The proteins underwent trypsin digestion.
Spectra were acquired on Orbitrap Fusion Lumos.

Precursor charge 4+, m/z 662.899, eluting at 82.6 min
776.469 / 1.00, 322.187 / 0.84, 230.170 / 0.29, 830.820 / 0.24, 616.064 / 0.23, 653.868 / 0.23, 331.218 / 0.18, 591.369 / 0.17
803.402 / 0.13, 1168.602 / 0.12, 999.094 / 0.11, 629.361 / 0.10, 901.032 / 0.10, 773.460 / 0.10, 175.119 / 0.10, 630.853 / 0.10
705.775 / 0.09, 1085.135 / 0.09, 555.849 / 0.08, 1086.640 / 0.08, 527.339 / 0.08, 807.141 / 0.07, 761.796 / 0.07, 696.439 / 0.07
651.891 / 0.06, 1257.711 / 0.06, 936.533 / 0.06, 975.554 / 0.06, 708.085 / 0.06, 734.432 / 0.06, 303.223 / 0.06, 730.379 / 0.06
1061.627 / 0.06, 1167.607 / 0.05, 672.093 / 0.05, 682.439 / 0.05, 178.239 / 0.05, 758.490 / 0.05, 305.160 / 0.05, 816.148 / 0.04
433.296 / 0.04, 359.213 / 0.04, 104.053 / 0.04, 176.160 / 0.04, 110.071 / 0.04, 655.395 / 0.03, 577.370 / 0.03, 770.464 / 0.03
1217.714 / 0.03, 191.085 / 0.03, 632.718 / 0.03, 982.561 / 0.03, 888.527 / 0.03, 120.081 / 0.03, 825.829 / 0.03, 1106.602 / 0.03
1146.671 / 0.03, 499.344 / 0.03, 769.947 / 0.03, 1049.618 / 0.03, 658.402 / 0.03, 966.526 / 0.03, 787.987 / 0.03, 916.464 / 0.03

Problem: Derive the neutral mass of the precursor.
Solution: (m/z − 1.00728) × 4 = 2647.567 Da.

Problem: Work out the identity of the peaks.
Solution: [(776.469, "b16 3+"), (322.187, "y2"), (230.170, "cleaved tag"), (616.064, "b11 3+"), (331.218, "b1"), (591.369, "b7 2+"), (803.402, "y7"), (629.361, "y9 2+"), (773.460, "y17 3+"), (175.119, "y1"), (705.775, "b14 3+"), (555.849, "b6 2+"), (527.339, "b3"), (696.439, "b9 2+"), (1257.711, "y9"), (708.085, "y15 3+"), (734.432, "y11 2+"), (303.223, "a1"), (1061.627, "y15 2+"), (672.093, "b13 3+"), (305.160, "y2-NH3"), (655.395, "internal PEK(+229.16)A"), (632.718, "y13 3+"), (120.081, "immonium F"), (499.344, "a3"), (769.947, "y12 2+"), (658.402, "precursor-H2O 4+")]

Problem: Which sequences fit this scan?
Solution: (+229.16)-TPVPEK(+229.16)APLPK(+229.16)PATPDFR (prob. 0.99)

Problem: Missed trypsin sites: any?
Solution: missed=1; after K6.

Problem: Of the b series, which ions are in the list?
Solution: b1, b3, b6, b7, b9, b11, b13, b14 and b16.

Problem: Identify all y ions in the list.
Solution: y1, y2, y7, y9, y11, y12, y13, y15 and y17.